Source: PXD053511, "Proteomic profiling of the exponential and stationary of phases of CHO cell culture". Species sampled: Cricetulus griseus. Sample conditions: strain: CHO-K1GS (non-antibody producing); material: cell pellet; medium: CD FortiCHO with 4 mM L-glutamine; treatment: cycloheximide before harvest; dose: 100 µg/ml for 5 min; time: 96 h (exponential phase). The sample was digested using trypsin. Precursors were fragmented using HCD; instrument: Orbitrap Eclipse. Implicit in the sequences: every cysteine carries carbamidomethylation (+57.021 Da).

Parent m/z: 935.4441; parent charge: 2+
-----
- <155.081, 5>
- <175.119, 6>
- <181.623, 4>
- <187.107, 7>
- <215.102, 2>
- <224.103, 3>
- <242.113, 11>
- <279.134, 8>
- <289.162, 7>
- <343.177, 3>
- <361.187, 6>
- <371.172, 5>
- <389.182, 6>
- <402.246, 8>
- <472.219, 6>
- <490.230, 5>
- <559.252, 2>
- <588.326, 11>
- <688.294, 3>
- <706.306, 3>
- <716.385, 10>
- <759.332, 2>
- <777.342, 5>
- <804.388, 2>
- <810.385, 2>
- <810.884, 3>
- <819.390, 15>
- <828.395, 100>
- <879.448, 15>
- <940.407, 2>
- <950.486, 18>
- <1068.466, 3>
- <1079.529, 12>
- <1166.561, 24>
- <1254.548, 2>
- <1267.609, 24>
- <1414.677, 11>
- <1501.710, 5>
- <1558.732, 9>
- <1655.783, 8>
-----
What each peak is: 175.119 is y1, 289.162 is y2, 402.246 is y3, 588.326 is y4, 716.385 is y5, 879.448 is y6, 950.486 is y7, 1079.529 is y8, 1166.561 is y9, 1267.609 is y10, 1414.677 is y11, 1501.710 is y12, 1558.732 is y13, 1655.783 is y14, 828.395 is y14++, 215.102 is b2, 819.390 is y14-H2O++, 187.107 is a2, 155.081 is PG internal, 224.103 is PGS-H2O internal, 242.113 is PGS internal, 389.182 is PGSF internal, 490.230 is PGSFT internal
Proposed sequence: DVPGSFTSEAYQWLNR
How sure: almost certain, 99%
Modifications: none
Elemental formula: C84H120N22O27
Calculated monoisotopic mass: 1868.8693 Da
Mass error: +2.3 ppm
Bond coverage: 14 of 15
Precursor neutral mass: 1868.874 Da
Residues whose order the peaks leave open: D1-V2